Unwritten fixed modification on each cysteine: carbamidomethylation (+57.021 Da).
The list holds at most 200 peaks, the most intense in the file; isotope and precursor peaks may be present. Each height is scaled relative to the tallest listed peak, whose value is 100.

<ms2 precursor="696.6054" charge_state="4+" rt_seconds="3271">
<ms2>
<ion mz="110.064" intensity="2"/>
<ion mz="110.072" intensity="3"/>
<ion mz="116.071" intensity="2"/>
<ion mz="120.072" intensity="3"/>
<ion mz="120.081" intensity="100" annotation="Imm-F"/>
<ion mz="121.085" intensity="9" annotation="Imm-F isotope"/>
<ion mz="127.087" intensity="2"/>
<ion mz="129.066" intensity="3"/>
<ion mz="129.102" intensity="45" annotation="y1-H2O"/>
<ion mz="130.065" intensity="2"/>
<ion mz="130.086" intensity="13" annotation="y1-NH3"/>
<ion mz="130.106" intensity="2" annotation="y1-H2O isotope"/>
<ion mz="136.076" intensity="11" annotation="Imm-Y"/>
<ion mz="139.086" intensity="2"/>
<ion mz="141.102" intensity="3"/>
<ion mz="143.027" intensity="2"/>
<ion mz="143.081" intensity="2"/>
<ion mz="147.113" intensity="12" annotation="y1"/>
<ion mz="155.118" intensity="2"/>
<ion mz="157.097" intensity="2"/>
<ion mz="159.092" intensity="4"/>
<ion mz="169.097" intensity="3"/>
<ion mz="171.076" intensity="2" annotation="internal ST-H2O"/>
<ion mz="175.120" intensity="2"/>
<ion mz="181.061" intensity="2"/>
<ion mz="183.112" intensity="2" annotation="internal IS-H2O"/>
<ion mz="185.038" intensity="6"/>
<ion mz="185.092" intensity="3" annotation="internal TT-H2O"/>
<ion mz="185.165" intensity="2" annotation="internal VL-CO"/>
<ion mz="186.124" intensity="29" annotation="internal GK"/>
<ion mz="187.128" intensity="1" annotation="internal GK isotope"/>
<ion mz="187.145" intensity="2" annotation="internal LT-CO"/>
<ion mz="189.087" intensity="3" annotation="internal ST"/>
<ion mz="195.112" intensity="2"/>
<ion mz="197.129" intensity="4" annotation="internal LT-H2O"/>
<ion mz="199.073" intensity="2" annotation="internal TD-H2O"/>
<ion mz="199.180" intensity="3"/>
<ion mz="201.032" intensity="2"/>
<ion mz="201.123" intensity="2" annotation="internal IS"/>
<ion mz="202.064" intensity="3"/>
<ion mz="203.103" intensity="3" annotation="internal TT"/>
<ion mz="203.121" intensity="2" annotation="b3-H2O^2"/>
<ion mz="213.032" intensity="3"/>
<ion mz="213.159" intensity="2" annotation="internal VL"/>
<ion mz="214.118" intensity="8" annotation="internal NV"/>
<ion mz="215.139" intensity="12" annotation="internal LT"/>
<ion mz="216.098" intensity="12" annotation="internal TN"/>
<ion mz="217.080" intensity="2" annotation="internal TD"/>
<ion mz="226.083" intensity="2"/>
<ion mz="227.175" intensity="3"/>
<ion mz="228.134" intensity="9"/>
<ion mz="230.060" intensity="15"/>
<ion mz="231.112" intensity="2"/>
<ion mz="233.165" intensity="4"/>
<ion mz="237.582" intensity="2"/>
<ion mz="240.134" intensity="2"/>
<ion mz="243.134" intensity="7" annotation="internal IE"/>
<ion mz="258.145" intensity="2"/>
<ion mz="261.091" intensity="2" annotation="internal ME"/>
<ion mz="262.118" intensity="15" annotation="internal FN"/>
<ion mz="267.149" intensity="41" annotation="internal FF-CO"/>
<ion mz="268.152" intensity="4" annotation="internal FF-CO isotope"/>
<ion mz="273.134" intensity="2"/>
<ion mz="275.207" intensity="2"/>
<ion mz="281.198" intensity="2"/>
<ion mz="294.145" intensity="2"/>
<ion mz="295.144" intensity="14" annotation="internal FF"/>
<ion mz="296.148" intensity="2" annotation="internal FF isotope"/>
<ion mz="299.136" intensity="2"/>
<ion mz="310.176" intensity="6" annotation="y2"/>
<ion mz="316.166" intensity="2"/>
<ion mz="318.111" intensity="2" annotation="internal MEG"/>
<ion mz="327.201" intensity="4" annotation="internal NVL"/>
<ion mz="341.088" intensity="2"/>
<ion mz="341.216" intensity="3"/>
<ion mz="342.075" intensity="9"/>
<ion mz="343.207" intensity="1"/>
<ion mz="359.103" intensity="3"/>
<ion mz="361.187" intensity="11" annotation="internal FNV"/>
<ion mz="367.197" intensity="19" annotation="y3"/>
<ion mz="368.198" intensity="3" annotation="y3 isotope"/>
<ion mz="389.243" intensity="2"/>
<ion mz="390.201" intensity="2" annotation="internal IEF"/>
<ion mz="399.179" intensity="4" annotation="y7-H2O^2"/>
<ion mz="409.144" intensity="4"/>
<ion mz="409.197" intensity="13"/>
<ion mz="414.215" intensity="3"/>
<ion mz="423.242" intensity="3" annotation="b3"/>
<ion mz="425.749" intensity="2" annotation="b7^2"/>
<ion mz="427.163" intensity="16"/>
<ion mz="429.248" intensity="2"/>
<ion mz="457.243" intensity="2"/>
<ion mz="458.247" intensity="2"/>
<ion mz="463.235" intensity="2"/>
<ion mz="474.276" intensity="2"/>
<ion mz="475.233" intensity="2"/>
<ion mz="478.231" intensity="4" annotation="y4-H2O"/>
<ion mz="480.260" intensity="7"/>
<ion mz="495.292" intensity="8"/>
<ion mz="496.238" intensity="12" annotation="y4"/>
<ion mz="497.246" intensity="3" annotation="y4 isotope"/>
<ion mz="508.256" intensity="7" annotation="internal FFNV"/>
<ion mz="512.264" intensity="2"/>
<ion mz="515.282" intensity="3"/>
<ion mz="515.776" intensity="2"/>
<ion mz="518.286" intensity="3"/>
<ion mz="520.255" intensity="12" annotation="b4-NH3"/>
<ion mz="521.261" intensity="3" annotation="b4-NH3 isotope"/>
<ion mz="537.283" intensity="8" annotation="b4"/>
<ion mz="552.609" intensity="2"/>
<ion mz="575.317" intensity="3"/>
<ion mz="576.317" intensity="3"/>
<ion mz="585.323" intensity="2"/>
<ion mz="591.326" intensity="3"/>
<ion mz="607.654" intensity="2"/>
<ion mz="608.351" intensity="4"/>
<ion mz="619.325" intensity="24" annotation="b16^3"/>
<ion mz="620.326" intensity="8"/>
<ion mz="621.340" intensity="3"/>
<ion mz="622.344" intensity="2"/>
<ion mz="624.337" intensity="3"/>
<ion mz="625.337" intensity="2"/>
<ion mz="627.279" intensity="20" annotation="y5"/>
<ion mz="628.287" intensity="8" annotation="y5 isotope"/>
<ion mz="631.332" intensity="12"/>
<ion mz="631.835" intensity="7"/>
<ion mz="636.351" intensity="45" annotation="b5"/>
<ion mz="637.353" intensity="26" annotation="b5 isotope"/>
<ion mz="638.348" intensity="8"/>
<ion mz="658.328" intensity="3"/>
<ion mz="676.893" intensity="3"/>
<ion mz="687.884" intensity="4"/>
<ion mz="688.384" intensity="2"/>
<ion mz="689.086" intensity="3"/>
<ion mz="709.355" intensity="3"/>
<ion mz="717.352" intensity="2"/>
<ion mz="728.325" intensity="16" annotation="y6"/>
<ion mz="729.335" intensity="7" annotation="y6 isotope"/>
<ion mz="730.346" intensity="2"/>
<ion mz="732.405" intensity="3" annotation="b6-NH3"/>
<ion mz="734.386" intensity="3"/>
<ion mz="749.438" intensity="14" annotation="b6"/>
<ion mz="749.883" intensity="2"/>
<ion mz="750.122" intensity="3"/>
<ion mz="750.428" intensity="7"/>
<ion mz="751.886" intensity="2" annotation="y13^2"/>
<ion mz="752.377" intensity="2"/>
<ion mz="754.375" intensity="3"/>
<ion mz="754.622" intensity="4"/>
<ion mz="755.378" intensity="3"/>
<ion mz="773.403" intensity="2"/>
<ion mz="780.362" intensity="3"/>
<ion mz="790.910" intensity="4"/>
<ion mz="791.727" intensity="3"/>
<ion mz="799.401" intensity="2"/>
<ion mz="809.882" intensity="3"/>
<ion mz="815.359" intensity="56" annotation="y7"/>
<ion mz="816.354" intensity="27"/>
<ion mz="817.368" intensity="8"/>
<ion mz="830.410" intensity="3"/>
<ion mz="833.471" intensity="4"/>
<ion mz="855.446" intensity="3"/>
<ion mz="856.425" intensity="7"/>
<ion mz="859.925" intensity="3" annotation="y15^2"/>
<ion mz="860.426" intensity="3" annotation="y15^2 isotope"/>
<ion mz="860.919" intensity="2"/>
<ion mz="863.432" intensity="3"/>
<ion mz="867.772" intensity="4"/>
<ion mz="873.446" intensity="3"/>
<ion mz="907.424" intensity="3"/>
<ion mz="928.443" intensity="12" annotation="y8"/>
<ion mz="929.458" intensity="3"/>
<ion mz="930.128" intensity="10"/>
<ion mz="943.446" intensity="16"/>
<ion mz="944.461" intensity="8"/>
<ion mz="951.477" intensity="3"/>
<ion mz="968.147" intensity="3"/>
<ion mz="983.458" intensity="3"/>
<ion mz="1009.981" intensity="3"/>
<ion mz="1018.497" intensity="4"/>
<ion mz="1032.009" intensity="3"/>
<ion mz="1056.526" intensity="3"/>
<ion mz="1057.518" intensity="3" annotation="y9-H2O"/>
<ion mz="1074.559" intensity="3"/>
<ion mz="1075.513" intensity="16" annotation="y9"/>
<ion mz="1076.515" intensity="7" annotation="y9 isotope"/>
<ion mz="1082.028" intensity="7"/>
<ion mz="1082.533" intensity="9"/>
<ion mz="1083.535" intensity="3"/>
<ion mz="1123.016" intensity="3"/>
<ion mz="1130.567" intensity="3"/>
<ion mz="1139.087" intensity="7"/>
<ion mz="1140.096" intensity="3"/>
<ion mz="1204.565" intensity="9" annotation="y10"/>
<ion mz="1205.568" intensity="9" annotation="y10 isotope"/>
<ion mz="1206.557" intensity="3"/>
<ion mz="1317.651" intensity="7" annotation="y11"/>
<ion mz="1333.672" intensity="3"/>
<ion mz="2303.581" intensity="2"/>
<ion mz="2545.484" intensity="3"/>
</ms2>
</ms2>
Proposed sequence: KFFNVLTTNTDGKIEFISTMEGYK (0.99)
Mass error: +1.3 ppm; Explained intensity: 60%; Bonds covered: 18 of 23; Observed mass: 2782.392 Da; Stretches of unproven order: K1-F3, T8-N9, T10-D11, G12-K13

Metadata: The sample is from Homo sapiens. The sample was digested using trypsin. The experiment used HCD for fragmentation.